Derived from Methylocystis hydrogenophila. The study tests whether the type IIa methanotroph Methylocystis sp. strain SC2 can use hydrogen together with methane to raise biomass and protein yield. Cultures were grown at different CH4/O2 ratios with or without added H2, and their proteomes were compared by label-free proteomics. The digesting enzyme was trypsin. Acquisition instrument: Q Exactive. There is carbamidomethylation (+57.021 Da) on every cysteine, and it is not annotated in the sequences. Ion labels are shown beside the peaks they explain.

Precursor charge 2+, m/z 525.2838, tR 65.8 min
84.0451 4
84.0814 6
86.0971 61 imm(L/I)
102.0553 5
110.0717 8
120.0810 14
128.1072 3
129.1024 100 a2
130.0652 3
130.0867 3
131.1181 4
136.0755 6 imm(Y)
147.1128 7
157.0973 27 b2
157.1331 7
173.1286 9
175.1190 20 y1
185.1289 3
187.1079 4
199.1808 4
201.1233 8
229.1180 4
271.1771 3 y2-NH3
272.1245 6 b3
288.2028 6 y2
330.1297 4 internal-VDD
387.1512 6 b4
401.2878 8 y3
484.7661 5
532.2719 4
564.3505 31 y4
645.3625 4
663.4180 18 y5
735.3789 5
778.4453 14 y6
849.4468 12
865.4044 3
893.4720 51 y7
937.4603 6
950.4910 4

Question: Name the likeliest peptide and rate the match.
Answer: GVDDVYLLR
How sure: 0.99
Other contenders: none close

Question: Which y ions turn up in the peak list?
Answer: y1, y2, y3, y4, y5, y6 and y7.

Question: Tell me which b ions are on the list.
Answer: b2, b3 and b4.

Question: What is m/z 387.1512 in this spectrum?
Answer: m/z 387.1512 is b4: the first 4 residues (GVDD), charge 1+.